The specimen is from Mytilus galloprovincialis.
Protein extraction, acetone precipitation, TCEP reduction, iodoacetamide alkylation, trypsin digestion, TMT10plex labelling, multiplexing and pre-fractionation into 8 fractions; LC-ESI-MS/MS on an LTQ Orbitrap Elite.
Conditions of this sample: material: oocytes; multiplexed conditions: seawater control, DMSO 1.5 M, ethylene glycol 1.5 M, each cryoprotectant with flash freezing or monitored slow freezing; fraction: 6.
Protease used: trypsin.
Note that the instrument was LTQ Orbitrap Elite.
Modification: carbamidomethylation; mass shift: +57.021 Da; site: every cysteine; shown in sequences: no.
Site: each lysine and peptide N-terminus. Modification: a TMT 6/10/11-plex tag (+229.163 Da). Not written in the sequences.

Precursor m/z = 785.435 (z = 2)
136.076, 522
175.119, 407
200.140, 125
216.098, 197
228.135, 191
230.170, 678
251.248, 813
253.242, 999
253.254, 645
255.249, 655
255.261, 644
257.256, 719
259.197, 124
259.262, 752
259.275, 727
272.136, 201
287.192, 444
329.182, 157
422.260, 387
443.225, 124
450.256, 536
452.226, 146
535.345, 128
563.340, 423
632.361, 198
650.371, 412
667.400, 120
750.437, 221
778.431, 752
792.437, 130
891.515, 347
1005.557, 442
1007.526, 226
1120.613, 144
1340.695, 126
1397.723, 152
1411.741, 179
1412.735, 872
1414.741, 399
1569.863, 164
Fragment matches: 175.119 (y1 +R); 452.226 (y3 +YN); 792.437 (y6 +LNI); 1007.526 (y8 +SQ); 1120.613 (y9 +I); 287.192 (b1 +G); 450.256 (b2 +Y); 563.340 (b3 +I); 650.371 (b4 +S); 778.431 (b5 +Q); 891.515 (b6 +L); 1005.557 (b7 +N); 272.136 (y2-NH3); 632.361 (b4-H2O); 259.197 (a1); 422.260 (a2); 535.345 (a3); 750.437 (a5); 1569.863 (prec); 329.182 (internal ISQ); 443.225 (internal SQLN); 136.076 (imm. Y); 230.170 (tag ion)
Peptide matches:
1) GYISQLNIYNR, probability 0.99
PTMs: only the fixed ones; Elemental formula: C68[13C]4H113N18[15N]O20; Intensity explained: 47%; Bond coverage: 9 of 10; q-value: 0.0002; Taxon: Mytilus galloprovincialis; Neutral mass: 1568.855 Da; Stretches of unproven order: Y9-N10